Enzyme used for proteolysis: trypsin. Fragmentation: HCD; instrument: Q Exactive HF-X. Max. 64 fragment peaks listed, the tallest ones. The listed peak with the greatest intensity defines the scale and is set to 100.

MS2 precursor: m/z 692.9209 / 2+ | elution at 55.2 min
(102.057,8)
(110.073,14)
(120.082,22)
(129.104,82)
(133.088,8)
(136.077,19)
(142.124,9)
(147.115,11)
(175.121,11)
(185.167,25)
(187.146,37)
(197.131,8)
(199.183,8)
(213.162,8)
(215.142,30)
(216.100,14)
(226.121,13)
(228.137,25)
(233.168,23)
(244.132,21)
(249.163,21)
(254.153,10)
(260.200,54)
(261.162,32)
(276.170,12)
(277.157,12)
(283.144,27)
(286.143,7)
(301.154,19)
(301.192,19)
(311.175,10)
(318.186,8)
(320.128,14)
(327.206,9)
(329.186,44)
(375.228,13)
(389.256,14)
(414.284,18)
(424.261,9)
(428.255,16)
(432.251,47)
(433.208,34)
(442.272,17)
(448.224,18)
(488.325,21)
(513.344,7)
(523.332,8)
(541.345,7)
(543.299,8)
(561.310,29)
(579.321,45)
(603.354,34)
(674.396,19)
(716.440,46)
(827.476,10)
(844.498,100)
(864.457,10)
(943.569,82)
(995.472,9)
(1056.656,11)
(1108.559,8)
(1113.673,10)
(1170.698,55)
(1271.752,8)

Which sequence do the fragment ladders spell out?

In neutral form, the 2+ precursor at m/z 692.9209 has a mass of 1383.827 Da.

The y ladder begins at 19.018 (water plus a proton) and is read from the C-terminus:
y1 175.121: +156.103 = R
y2 276.170: +101.049 = T
y3 389.256: +113.086 = L/I
y4 488.325: +99.069 = V
y5 603.354: +115.029 = D
y6 716.440: +113.086 = L/I
y7 844.498: +128.058 = Q
y8 943.569: +99.071 = V
y9 1056.656: +113.087 = L/I
y10 1113.673: +57.017 = G
y11 1170.698: +57.025 = G
y12 1271.752: +101.054 = T
Beyond the last y ion, up to the whole peptide (MH+): 113.08 = L/I

Reading the b ions from the N-terminus, with a proton (1.007) as the start:
b2 215.142: +214.135 = perhaps L/I + T (order unknown)
b? 329.186: +114.044 = possibly N, or G + G
b? 442.272: +113.086 = L/I
b? 541.345: +99.073 = V

The peptide in the match is LTGGLVQLDVITR, at 1383.809 Da by calculation. The steps do not tell L from I, so the letters chosen there are not shown by the ladders.

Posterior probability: 0.99
Explained peaks: 175.121: y1, 276.170: y2, 389.256: y3, 488.325: y4, 603.354: y5, 716.440: y6, 844.498: y7, 943.569: y8, 1056.656: y9, 1113.673: y10, 1170.698: y11, 1271.752: y12, 215.142: b2, 329.186: b4, 442.272: b5, 541.345: b6, 827.476: y7-NH3, 197.131: b2-H2O, 254.153: b3-H2O, 311.175: b4-H2O, 424.261: b5-H2O, 523.332: b6-H2O, 187.146: a2, 301.192: a4, 513.344: a6, 185.167: internal LV-CO, 213.162: internal LV, 216.100: internal TGG, 228.137: internal VQ, 327.206: internal GGLV